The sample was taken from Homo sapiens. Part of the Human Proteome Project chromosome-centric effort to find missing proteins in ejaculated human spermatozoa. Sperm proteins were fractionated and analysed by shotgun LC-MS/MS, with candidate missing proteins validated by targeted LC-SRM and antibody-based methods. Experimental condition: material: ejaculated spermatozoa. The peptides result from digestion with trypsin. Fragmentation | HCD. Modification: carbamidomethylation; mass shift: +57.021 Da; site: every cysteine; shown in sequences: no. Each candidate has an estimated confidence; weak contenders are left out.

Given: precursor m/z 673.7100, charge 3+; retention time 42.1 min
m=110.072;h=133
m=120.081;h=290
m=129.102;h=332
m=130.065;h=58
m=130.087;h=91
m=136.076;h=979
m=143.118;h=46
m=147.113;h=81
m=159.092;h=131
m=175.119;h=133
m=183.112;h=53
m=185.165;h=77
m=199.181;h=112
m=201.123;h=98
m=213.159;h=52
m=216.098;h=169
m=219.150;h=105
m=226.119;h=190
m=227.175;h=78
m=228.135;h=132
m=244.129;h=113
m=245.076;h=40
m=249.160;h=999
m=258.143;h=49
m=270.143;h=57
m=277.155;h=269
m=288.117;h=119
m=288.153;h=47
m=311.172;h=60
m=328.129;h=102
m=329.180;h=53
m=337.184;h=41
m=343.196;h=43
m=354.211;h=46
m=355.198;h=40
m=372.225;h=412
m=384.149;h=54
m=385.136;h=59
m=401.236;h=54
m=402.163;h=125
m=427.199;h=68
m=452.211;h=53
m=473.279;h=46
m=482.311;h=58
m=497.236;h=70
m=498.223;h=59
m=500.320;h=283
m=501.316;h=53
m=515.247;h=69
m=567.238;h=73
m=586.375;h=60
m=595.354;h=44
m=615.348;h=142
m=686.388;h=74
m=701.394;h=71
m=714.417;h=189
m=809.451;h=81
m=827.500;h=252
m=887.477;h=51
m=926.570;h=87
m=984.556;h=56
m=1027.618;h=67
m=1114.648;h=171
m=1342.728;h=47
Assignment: YIINTADISTVIVDKPQK as its M+1 isotope
Conf.: medium, 80%
Close rivals: YIIN(+0.98)TADISTVIVDKPQK (very low, 5%)
Either deamidation, or the instrument picked a heavier isotope.
Assigned peaks for the first candidate: 147.113 -> y1, 372.225 -> y3, 500.320 -> y4, 615.348 -> y5, 714.417 -> y6, 827.500 -> y7, 926.570 -> y8, 1027.618 -> y9, 1114.648 -> y10, 277.155 -> b2, 129.102 -> y1-H2O, 130.087 -> y1-NH3, 258.143 -> y2-NH3, 354.211 -> y3-H2O, 355.198 -> y3-NH3, 482.311 -> y4-H2O, 249.160 -> a2, 183.112 -> internal IS-H2O, 185.165 -> internal VI-CO, 199.181 -> internal II-CO, 201.123 -> internal IS, 213.159 -> internal VI, 216.098 -> internal NT, 226.119 -> internal PQ, 227.175 -> internal II, 228.135 -> internal IN, 244.129 -> internal DK, 288.117 -> internal TAD, 311.172 -> internal INT-H2O, 329.180 -> internal INT, 343.196 -> internal VDK, 402.163 -> internal NTAD, 136.076 -> imm. Y